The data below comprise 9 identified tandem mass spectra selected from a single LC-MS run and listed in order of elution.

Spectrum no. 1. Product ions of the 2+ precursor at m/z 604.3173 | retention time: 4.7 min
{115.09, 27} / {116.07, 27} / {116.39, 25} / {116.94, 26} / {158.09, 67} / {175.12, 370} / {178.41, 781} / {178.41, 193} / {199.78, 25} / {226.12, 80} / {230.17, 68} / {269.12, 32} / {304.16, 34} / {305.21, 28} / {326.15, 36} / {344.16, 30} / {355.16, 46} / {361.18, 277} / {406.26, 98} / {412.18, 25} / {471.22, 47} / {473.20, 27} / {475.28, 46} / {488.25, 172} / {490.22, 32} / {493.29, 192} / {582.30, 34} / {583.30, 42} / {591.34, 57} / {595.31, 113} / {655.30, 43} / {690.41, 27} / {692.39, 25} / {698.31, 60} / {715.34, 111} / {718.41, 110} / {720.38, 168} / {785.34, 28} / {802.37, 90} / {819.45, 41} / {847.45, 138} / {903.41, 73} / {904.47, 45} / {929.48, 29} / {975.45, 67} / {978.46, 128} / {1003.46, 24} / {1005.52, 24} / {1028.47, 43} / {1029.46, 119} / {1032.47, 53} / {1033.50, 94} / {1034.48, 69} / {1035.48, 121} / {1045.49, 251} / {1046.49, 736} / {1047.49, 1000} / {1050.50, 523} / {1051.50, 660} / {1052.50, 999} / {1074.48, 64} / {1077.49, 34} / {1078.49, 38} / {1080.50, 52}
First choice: (+304.21)-TSPQEGER - 99%
Calculated mass: 1206.6165 Da; Cleavages seen: 6 of 7; Species: Homo sapiens
Annotation: [(175.12, "y1"), (304.16, "y2"), (361.18, "y3"), (490.22, "y4"), (715.34, "y6"), (802.37, "y7"), (406.26, "b1"), (493.29, "b2"), (718.41, "b4"), (847.45, "b5"), (904.47, "b6"), (1033.50, "b7"), (158.09, "y1-NH3"), (344.16, "y3-NH3"), (473.20, "y4-NH3"), (698.31, "y6-NH3"), (785.34, "y7-NH3"), (475.28, "b2-H2O"), (690.41, "a4"), (819.45, "a5"), (1005.52, "a7"), (595.31, "precursor-H2O++"), (355.16, "int(PQE)"), (412.18, "int(PQEG)"), (305.21, "whole tag")]

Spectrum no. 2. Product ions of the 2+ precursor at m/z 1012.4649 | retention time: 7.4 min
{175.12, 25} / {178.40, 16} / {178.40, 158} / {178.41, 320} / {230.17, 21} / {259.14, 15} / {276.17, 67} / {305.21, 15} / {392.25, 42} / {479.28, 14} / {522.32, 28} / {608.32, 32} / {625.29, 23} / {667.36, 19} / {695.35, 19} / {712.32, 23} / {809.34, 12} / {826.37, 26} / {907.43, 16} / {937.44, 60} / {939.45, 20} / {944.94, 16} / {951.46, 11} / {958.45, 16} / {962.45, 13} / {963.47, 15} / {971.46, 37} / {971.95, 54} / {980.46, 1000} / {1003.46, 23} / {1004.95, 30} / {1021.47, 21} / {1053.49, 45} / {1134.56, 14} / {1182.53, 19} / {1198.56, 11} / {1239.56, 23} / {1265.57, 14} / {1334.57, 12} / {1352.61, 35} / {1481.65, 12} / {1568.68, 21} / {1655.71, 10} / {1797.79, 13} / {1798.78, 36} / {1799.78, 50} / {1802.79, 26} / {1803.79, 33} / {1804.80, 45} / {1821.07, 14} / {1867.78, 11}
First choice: (+304.21)-SSESM(+15.99)ENINSGYETR - 99%
Calculated mass: 2022.9125 Da; Cleavages seen: 12 of 14; Species: Homo sapiens
Annotation: [(175.12, "y1"), (276.17, "y2"), (625.29, "y5"), (712.32, "y6"), (826.37, "y7"), (939.45, "y8"), (1053.49, "y9"), (1182.53, "y10"), (392.25, "b1"), (479.28, "b2"), (608.32, "b3"), (695.35, "b4"), (1198.56, "b8"), (259.14, "y2-NH3"), (809.34, "y7-NH3"), (1265.57, "y11-CH4SO"), (1352.61, "y12-CH4SO"), (1481.65, "y13-CH4SO"), (1568.68, "y14-CH4SO"), (907.43, "b6-CH4SO"), (1021.47, "b7-CH4SO"), (1134.56, "b8-CH4SO"), (667.36, "a4"), (980.46, "precursor-CH4SO++"), (1003.46, "precursor-H2O++"), (305.21, "whole tag")]

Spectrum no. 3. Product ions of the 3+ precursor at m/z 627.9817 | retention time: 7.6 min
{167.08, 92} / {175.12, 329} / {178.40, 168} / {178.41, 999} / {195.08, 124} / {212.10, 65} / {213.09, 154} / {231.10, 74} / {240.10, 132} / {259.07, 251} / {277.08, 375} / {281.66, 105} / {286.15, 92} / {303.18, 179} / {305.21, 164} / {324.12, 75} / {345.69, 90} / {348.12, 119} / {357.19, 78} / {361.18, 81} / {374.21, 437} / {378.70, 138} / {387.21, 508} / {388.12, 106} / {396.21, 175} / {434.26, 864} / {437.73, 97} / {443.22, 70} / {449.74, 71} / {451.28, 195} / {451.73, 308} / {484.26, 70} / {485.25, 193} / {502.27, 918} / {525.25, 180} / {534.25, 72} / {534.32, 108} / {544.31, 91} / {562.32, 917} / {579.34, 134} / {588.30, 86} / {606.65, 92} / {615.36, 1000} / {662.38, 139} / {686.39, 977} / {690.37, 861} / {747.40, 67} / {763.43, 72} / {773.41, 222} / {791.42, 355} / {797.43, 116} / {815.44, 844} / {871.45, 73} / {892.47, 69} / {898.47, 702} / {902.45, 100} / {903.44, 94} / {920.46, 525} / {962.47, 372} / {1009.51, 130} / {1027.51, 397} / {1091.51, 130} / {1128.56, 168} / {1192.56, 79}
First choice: (+304.21)-EQQTEM(+15.99)EAIQAQR - 99%
Calculated mass: 1880.9223 Da; Cleavages seen: 12 of 12; Species: Homo sapiens
Annotation: [(175.12, "y1"), (303.18, "y2"), (374.21, "y3"), (502.27, "y4"), (615.36, "y5"), (686.39, "y6"), (815.44, "y7"), (962.47, "y8"), (1091.51, "y9"), (1192.56, "y10"), (434.26, "b1"), (562.32, "b2"), (690.37, "b3"), (791.42, "b4"), (920.46, "b5"), (286.15, "y2-NH3"), (357.19, "y3-NH3"), (484.26, "y4-H2O"), (485.25, "y4-NH3"), (797.43, "y7-H2O"), (898.47, "y8-CH4SO"), (1027.51, "y9-CH4SO"), (1128.56, "y10-CH4SO"), (544.31, "b2-H2O"), (773.41, "b4-H2O"), (902.45, "b5-H2O"), (903.44, "b5-NH3"), (534.32, "a2"), (662.38, "a3"), (763.43, "a4"), (892.47, "a5"), (606.65, "precursor-CH4SO+++"), (213.09, "int(TE-H2O)"), (231.10, "int(TE)"), (259.07, "int(EM(+15.99)-H2O)"), (277.08, "int(EM(+15.99))"), (348.12, "int(M(+15.99)EA)"), (305.21, "whole tag")]

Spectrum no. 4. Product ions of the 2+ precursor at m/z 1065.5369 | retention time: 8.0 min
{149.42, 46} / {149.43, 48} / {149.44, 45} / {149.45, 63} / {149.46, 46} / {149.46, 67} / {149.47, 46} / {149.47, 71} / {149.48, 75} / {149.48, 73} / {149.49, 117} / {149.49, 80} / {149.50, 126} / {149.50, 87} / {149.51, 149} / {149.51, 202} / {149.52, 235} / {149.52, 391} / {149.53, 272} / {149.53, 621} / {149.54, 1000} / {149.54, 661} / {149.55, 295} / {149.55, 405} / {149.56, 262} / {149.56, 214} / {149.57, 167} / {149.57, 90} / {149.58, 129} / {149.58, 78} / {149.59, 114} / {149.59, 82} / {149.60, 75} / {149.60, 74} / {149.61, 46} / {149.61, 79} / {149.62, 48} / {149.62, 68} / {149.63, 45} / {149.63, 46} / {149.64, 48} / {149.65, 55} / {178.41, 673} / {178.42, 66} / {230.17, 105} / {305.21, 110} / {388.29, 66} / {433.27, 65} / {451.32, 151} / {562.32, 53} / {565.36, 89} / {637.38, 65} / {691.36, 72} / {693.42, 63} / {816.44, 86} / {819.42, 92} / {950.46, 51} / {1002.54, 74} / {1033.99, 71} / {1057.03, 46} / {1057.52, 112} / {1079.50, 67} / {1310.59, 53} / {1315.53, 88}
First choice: (+304.21)-QEEQMETEQQNK(+304.21) - 90%
Calculated mass: 2129.0556 Da; Cleavages seen: 9 of 11; Species: Homo sapiens
Annotation: [(451.32, "y1"), (565.36, "y2"), (693.42, "y3"), (433.27, "b1"), (562.32, "b2"), (691.36, "b3"), (819.42, "b4"), (950.46, "b5"), (1079.50, "b6"), (305.21, "whole tag")]

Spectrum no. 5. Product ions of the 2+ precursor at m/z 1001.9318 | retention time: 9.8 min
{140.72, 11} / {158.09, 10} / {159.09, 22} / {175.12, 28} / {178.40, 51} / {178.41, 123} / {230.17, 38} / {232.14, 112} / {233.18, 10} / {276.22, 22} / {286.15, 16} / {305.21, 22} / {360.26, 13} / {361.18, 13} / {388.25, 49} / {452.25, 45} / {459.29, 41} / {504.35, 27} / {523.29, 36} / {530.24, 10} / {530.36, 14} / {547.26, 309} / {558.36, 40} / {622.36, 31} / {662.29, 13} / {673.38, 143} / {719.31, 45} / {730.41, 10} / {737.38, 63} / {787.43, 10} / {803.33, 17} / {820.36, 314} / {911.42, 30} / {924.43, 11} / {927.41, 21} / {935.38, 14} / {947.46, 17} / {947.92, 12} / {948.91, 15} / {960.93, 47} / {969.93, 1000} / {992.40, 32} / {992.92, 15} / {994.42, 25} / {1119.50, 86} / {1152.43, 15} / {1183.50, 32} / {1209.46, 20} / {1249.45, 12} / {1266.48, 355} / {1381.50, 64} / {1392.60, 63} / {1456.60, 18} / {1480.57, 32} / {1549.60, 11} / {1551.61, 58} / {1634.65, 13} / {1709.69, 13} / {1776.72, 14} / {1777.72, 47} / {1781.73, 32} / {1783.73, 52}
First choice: (+304.21)-M(+15.99)AVDGGC(+57.02)GDTGDWEGR - 99%
Calculated mass: 2001.8481 Da; Cleavages seen: 15 of 15; Species: Homo sapiens
Annotation: [(175.12, "y1"), (232.14, "y2"), (361.18, "y3"), (547.26, "y4"), (662.29, "y5"), (719.31, "y6"), (820.36, "y7"), (935.38, "y8"), (992.40, "y9"), (1152.43, "y10"), (1209.46, "y11"), (1266.48, "y12"), (1381.50, "y13"), (1480.57, "y14"), (1551.61, "y15"), (452.25, "b1"), (523.29, "b2"), (622.36, "b3"), (737.38, "b4"), (1183.50, "b9"), (1456.60, "b12"), (158.09, "y1-NH3"), (530.24, "y4-NH3"), (803.33, "y7-NH3"), (1249.45, "y12-NH3"), (459.29, "b2-CH4SO"), (558.36, "b3-CH4SO"), (673.38, "b4-CH4SO"), (730.41, "b5-CH4SO"), (787.43, "b6-CH4SO"), (947.46, "b7-CH4SO"), (1119.50, "b9-CH4SO"), (1392.60, "b12-CH4SO"), (969.93, "precursor-CH4SO++"), (992.92, "precursor-H2O++"), (159.09, "immonium W"), (305.21, "whole tag")]

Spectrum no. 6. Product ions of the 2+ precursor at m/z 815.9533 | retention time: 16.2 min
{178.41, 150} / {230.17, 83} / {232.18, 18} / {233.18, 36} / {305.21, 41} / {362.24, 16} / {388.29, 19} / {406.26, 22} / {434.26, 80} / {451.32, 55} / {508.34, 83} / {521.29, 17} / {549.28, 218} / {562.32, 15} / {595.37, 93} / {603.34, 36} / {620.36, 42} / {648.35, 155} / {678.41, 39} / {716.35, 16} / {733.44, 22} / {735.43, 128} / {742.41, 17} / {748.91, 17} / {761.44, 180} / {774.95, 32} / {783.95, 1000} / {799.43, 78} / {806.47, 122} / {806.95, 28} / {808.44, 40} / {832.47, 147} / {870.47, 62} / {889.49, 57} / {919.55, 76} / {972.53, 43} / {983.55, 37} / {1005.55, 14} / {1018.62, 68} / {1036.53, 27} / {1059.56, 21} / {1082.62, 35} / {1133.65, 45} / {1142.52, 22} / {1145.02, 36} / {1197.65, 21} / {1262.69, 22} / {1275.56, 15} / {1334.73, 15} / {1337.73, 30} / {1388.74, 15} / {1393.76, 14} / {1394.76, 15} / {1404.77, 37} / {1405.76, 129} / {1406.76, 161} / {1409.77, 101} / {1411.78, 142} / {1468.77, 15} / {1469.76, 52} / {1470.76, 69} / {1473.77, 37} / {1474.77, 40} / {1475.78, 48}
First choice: (+304.21)-EDVLAGM(+15.99)SGK(+304.21) - 99%
Calculated mass: 1629.8893 Da; Cleavages seen: 9 of 9; Species: Homo sapiens
Annotation: [(451.32, "y1"), (508.34, "y2"), (595.37, "y3"), (742.41, "y4"), (799.43, "y5"), (870.47, "y6"), (983.55, "y7"), (1082.62, "y8"), (1197.65, "y9"), (434.26, "b1"), (549.28, "b2"), (648.35, "b3"), (761.44, "b4"), (832.47, "b5"), (889.49, "b6"), (1036.53, "b7"), (678.41, "y4-CH4SO"), (735.43, "y5-CH4SO"), (806.47, "y6-CH4SO"), (919.55, "y7-CH4SO"), (1018.62, "y8-CH4SO"), (1133.65, "y9-CH4SO"), (972.53, "b7-CH4SO"), (1059.56, "b8-CH4SO"), (406.26, "a1"), (521.29, "a2"), (620.36, "a3"), (733.44, "a4"), (783.95, "precursor-CH4SO++"), (806.95, "precursor-H2O++"), (305.21, "whole tag")]

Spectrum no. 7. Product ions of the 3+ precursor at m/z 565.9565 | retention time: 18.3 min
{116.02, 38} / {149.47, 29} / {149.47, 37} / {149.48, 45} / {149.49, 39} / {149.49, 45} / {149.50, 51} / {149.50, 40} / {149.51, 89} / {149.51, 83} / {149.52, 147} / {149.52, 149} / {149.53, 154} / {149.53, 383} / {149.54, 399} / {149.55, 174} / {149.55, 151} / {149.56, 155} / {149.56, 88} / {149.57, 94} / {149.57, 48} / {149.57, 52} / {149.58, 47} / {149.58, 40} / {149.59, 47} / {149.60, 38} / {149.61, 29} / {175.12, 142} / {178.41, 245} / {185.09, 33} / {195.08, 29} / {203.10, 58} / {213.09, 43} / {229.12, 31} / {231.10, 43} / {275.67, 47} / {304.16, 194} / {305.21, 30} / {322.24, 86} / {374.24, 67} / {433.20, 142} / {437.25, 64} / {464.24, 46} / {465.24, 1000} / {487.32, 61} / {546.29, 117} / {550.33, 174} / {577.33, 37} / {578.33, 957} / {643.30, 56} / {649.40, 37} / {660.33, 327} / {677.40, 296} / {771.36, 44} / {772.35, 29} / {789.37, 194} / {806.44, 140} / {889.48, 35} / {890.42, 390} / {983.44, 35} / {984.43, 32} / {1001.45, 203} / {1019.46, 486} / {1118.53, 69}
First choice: (+304.21)-C(+57.02)IVETENLEER - 99%
Calculated mass: 1694.8470 Da; Cleavages seen: 10 of 10; Species: Homo sapiens
Annotation: [(175.12, "y1"), (304.16, "y2"), (433.20, "y3"), (546.29, "y4"), (660.33, "y5"), (789.37, "y6"), (890.42, "y7"), (1019.46, "y8"), (1118.53, "y9"), (465.24, "b1"), (578.33, "b2"), (677.40, "b3"), (806.44, "b4"), (643.30, "y5-NH3"), (771.36, "y6-H2O"), (772.35, "y6-NH3"), (1001.45, "y8-H2O"), (889.48, "b5-H2O"), (437.25, "a1"), (550.33, "a2"), (649.40, "a3"), (203.10, "int(ET-CO)"), (213.09, "int(ET-H2O)"), (229.12, "int(VE)"), (231.10, "int(ET)"), (305.21, "whole tag")]

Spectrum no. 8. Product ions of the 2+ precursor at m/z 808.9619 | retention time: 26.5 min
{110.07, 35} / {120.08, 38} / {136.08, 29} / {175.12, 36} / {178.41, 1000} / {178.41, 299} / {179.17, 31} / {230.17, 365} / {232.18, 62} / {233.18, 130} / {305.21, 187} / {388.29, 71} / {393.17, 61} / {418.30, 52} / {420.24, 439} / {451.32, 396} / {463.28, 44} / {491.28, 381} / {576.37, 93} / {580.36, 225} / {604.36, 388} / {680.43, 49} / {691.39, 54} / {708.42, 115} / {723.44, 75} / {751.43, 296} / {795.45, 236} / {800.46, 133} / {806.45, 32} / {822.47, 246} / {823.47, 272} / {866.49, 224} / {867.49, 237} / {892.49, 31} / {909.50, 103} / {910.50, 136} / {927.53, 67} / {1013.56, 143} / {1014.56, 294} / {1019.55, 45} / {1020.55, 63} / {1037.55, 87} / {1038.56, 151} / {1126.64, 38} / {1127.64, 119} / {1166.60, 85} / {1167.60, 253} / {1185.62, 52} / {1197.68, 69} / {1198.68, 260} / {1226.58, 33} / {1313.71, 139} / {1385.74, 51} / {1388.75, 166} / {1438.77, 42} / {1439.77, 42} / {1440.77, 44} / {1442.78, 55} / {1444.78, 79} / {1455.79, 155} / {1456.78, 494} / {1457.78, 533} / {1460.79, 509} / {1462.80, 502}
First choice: (+304.21)-DALFASQEK(+304.21) - 99%
Calculated mass: 1615.9067 Da; Cleavages seen: 8 of 8; Species: Homo sapiens
Annotation: [(451.32, "y1"), (580.36, "y2"), (708.42, "y3"), (795.45, "y4"), (866.49, "y5"), (1013.56, "y6"), (1126.64, "y7"), (1197.68, "y8"), (420.24, "b1"), (491.28, "b2"), (604.36, "b3"), (751.43, "b4"), (822.47, "b5"), (909.50, "b6"), (1037.55, "b7"), (1166.60, "b8"), (691.39, "y3-NH3"), (1019.55, "b7-H2O"), (463.28, "a2"), (576.37, "a3"), (723.44, "a4"), (120.08, "immonium F"), (305.21, "whole tag"), (867.49, "y5 isotope")]

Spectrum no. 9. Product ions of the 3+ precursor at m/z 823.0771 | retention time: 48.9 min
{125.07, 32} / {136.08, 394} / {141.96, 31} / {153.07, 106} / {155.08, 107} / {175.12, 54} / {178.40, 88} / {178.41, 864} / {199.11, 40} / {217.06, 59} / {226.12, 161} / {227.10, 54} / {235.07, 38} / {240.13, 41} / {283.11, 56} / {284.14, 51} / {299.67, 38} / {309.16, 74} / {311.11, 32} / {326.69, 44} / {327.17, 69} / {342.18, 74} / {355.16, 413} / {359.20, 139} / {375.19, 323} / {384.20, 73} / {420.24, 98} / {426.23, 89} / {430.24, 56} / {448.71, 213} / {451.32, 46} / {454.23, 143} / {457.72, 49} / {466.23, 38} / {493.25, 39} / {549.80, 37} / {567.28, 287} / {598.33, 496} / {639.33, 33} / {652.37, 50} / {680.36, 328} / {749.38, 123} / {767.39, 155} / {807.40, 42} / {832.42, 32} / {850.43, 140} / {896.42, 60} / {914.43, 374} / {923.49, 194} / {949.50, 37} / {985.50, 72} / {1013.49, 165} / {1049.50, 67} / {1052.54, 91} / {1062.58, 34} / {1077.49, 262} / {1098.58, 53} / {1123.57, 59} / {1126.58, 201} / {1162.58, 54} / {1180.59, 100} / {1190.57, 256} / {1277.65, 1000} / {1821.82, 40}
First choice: (+304.21)-DM(+15.99)ISM(+15.99)YLPGAEVPEPAAPSR - 99%
Calculated mass: 2466.2095 Da; Cleavages seen: 15 of 19; Species: Homo sapiens
Annotation: [(175.12, "y1"), (359.20, "y3"), (430.24, "y4"), (598.33, "y6"), (299.67, "y6++"), (923.49, "y9"), (1052.54, "y10"), (1123.57, "y11"), (1180.59, "y12"), (1277.65, "y13"), (639.33, "y13++"), (420.24, "b1"), (567.28, "b2"), (680.36, "b3"), (767.39, "b4"), (914.43, "b5"), (1077.49, "b6"), (1190.57, "b7"), (342.18, "y3-NH3"), (807.40, "y8-NH3"), (1162.58, "y12-H2O"), (749.38, "b4-H2O"), (850.43, "b5-CH4SO"), (896.42, "b5-H2O"), (1013.49, "b6-CH4SO"), (1126.58, "b7-CH4SO"), (652.37, "a3"), (1049.50, "a6"), (155.08, "int(PG)"), (199.11, "int(PE-CO)"), (217.06, "int(SM(+15.99)-H2O)"), (226.12, "int(PGA)"), (227.10, "int(PE)"), (235.07, "int(SM(+15.99))"), (240.13, "int(PAA)"), (283.11, "int(M(+15.99)Y-CO)"), (311.11, "int(M(+15.99)Y)"), (327.17, "int(AAPS)"), (355.16, "int(PGAE)"), (454.23, "int(PGAEV)"), (466.23, "int(PEPAA)"), (136.08, "immonium Y")]

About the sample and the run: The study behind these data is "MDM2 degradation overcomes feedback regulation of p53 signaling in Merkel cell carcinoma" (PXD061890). Taxonomy: Homo sapiens. Proteolytic enzyme: trypsin. Spectra were acquired by HCD fragmentation; the instrument was Orbitrap Fusion Lumos.